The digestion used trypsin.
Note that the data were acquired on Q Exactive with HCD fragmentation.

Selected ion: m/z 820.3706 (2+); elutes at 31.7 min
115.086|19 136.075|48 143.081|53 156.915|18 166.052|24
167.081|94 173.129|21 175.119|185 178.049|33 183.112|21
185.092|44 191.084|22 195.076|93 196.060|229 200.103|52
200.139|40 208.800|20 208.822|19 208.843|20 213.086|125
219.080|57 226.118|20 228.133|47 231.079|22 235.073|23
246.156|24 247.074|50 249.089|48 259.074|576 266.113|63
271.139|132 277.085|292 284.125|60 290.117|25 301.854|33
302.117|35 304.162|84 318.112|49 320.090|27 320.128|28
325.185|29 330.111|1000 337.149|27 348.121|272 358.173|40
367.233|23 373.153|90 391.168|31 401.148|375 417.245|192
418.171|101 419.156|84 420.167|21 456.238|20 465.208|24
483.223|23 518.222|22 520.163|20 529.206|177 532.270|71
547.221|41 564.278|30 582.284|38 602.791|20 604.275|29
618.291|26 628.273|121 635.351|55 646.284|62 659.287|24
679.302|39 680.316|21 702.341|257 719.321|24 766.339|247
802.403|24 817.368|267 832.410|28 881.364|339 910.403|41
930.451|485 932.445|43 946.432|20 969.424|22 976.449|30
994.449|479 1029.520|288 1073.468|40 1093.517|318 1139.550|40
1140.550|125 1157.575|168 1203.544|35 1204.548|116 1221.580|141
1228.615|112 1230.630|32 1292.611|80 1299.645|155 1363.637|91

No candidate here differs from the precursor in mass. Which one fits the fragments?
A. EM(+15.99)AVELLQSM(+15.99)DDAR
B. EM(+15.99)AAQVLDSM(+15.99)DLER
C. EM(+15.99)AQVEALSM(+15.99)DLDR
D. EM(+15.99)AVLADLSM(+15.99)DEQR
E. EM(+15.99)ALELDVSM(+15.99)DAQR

B
b and y ions that find a matching peak: 8 for A, 17 for B, 5 for C, 5 for D and 5 for E.

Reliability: 99%
Explained peaks: int. AA-CO (115.086), int. AA (143.081), y1 (175.119), int. M(+15.99)A-CO (191.084), int. AQ (200.103), int. QV-CO (200.139), b2-CH4SO (213.086), int. M(+15.99)A (219.080), int. QV (228.133), int. SM(+15.99) (235.073), a2 (249.089), b2-H2O (259.074), int. AAQ (271.139), b2 (277.085), b3-CH4SO (284.125), int. M(+15.99)AA (290.117), y2 (304.162), a3 (320.128), b3-H2O (330.111), b3 (348.121), b4-H2O (401.148), y3 (417.245), int. M(+15.99)AAQ (418.171), b4 (419.156), b5-H2O (529.206), y4 (532.270), b5 (547.221), b6-CH4SO (582.284), a6 (618.291), b6-H2O (628.273), b6 (646.284), y5 (679.302), y6-CH4SO (702.341), y6 (766.339), y7-CH4SO (817.368), y7 (881.364), y8-CH4SO (930.451), y8 (994.449), y9-CH4SO (1029.520), y9 (1093.517), y10-CH4SO (1157.575), y10-NH3 (1204.548), y10 (1221.580), y11-CH4SO (1228.615), y11 (1292.611), y12-CH4SO (1299.645), y12 (1363.637)